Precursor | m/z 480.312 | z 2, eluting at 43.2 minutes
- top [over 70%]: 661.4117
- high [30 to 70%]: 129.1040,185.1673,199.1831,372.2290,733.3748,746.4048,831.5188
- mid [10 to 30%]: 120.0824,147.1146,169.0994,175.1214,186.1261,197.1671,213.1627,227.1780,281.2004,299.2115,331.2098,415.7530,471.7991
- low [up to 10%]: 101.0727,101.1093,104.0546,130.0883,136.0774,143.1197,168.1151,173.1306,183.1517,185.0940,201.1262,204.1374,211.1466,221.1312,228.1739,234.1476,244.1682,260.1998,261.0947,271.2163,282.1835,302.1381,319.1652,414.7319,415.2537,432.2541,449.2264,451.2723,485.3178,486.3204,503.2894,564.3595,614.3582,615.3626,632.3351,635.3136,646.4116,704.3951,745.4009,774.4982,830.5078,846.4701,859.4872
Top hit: KGLPIYLR [high]
Modifications: none
Matched intensity: 36%
Organism: Carnobacterium maltaromaticum
Peaks accounted for:
101.1093	a1
136.0774	immonium Y
168.1151	b2-H2O
169.0994	b2-NH3
175.1214	y1
186.1261	b2
271.2163	a3
281.2004	b3-H2O
282.1835	b3-NH3
299.2115	b3
331.2098	y5++
451.2723	y3
471.7991	precursor-NH3++
564.3595	y4
661.4117	y5
774.4982	y6
831.5188	y7
Further peaks fit a co-eluting peptide: VIMEIPAGK (2+, m/z 479.28): y1 147.1146, y2 204.1374, b2 213.1627, y4 372.2290, y5 485.3178, y6 614.3582, y7 745.4009

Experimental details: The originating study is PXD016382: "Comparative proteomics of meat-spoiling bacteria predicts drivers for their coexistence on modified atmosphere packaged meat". Conditions of this sample: material: bacterial cells; medium: meat simulation medium; time: exponential growth phase. Digested with trypsin. The mass spectrometer used was Q Exactive HF-X, with HCD as the fragmentation method.